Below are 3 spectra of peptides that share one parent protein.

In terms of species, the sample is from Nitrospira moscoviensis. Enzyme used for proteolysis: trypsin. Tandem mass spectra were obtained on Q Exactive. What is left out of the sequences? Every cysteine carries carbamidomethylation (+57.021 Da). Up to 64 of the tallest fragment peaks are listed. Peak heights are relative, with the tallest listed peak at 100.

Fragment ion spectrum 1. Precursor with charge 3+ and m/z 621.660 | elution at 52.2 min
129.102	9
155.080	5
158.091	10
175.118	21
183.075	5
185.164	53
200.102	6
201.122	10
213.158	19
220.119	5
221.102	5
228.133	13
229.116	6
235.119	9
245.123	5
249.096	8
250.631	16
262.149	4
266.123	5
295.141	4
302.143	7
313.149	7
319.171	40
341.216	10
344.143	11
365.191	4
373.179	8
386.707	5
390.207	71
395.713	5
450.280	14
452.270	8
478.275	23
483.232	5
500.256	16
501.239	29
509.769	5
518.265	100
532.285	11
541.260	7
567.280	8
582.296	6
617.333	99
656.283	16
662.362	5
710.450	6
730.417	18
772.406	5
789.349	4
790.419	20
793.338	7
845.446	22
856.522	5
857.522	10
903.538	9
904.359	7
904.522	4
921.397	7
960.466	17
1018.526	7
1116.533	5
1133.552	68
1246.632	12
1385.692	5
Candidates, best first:
- LVQHPSQLDDIVQAGSR | 99%
Matched peaks: 158.09 y1-NH3 | 175.12 y1 | 185.16 a2 | 200.10 QA internal | 201.12 LD-CO internal | 213.16 b2 | 228.13 VQ internal | 229.12 LD internal | 235.12 HP internal | 245.12 y2-NH3 | 250.63 y5-H2O++ | 262.15 y2 | 266.12 QH internal | 295.14 PSQ-H2O internal | 302.14 y3-NH3 | 313.15 PSQ internal | 319.17 y3 | 341.22 b3 | 344.14 LDD internal | 365.19 VQH internal | 373.18 y4-NH3 | 386.71 b7-H2O++ | 390.21 y4 | 395.71 b7++ | 450.28 a4 | 478.28 b4 | 500.26 y5-H2O | 501.24 y5-NH3 | 509.77 b9++ | 518.27 y5 | 541.26 PSQLD internal | 567.28 b10++ | 617.33 y6 | 656.28 PSQLDD internal | 662.36 b6 | 730.42 y7 | 772.41 b7-H2O | 790.42 b7 | 845.45 y8 | 960.47 y9 | 1018.53 b9 | 1116.53 b10-NH3 | 1133.55 b10 | 1246.63 b11 | 1385.69 y13

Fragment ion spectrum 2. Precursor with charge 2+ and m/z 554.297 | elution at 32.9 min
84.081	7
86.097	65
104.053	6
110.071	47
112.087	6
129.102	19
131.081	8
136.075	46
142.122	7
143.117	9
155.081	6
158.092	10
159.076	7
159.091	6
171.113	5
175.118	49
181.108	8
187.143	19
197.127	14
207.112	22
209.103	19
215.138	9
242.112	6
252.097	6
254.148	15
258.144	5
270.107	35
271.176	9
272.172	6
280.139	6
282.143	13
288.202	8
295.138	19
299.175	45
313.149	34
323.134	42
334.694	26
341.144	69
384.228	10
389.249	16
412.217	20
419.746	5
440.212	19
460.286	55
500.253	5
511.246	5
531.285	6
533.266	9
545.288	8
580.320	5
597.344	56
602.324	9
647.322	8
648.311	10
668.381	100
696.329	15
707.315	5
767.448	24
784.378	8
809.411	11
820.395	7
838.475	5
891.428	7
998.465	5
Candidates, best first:
- (-17.03)-QASAVAHATLR | 99%
Matched peaks: 86.10 imm. L/I | 110.07 imm. H | 112.09 imm. R-NH3 | 131.08 AS-CO internal | 143.12 AV-CO internal | 155.08 a2 | 158.09 y1-NH3 | 159.08 AS internal | 171.11 AV internal | 175.12 y1 | 181.11 AH-CO internal | 187.14 TL-CO internal | 197.13 TL-H2O internal | 209.10 AH internal | 215.14 TL internal | 242.11 a3 | 252.10 b3-H2O | 258.14 SAV internal | 270.11 b3 | 271.18 y2-NH3 | 280.14 AHA internal | 288.20 y2 | 299.18 y5++ | 313.15 a4 | 323.13 b4-H2O | 334.69 y6++ | 341.14 b4 | 384.23 y7++ | 389.25 y3 | 412.22 a5 | 419.75 y8++ | 440.21 b5 | 460.29 y4 | 511.25 b6 | 545.29 p-H2O++ | 580.32 y5-NH3 | 597.34 y5 | 648.31 b7 | 668.38 y6 | 767.45 y7 | 820.40 b9

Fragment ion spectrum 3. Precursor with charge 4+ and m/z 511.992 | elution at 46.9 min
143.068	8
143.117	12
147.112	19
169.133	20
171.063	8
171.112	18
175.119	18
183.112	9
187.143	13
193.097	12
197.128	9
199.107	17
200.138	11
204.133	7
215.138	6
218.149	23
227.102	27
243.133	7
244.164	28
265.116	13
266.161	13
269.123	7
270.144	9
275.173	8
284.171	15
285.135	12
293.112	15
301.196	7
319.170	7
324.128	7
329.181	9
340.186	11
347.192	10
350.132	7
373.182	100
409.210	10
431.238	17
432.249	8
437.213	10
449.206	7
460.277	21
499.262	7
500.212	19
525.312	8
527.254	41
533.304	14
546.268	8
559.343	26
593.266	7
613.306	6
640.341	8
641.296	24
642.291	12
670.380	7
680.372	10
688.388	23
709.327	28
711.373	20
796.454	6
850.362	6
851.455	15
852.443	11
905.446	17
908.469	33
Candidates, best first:
- RTDPGNPELCPVYDFHK | 99%
Matched peaks: 147.11 y1 | 266.16 y2-H2O | 269.12 PGN internal | 284.17 y2 | 340.19 PEL internal | 373.18 b3 | 431.24 y3 | 499.26 a5 | 500.21 PELC internal | 527.25 b5 | 546.27 y4 | 613.31 a6 | 641.30 b6 | 709.33 y5 | 850.36 b8-NH3 | 905.45 y7

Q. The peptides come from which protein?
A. Tryptophan--tRNA ligase (trpS, A0A0K2GHJ2).

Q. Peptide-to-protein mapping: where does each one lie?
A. RTDPGNPELCPVYDFHK (232-248), LVQHPSQLDDIVQAGSR (295-311), QASAVAHATLR (312-322).

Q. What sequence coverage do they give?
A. 45 of 330 amino acid residues (14%).